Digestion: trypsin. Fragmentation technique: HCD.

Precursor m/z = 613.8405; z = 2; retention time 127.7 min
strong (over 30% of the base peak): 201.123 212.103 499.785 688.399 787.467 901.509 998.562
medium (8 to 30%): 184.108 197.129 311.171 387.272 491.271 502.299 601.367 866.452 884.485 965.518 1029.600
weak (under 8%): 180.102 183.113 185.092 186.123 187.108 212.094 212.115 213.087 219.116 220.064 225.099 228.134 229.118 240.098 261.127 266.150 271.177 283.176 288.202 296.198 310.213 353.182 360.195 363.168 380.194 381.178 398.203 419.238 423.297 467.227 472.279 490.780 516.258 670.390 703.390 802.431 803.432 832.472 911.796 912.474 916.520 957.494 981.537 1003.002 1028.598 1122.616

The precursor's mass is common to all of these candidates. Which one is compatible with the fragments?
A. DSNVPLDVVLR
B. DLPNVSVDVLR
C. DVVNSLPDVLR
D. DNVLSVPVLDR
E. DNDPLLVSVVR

Candidate B.

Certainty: confident
Ions assigned:
mz,ion
184.108,int(PN-CO)
187.108,int(VS)
201.123,a2
212.103,int(PN)
229.118,b2
271.177,y2-NH3
288.202,y2
311.171,int(PNV)
387.272,y3
398.203,int(PNVS)
490.780,y9-H2O++
491.271,y9-NH3++
499.785,y9++
502.299,y4
601.367,y5
670.390,y6-H2O
688.399,y6
787.467,y7
884.485,y8-NH3
901.509,y8
981.537,y9-NH3
998.562,y9